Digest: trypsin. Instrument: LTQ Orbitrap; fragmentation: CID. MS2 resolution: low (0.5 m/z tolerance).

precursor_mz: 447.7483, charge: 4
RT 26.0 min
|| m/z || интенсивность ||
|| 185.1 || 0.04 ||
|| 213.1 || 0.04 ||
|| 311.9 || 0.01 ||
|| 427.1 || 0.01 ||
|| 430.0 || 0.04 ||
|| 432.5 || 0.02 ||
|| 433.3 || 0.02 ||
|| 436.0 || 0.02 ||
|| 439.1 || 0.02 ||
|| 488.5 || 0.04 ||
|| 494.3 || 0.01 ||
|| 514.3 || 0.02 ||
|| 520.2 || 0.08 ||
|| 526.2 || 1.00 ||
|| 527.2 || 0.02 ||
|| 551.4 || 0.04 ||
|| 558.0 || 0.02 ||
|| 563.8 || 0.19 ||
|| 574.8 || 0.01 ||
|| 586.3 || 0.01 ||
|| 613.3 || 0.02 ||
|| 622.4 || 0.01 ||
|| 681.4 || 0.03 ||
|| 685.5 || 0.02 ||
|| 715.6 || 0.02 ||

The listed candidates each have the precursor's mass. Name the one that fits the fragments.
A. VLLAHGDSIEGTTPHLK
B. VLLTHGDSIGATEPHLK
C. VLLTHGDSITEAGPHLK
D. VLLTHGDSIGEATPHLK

Answer: C (VLLTHGDSITEAGPHLK).

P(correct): 0.99
Labelled peaks: 213.1 b2; 488.5 y14^3+; 520.2 y15-18^3+; 526.2 y15^3+; 551.4 y5; 563.8 y16^3+; 681.4 y13^2+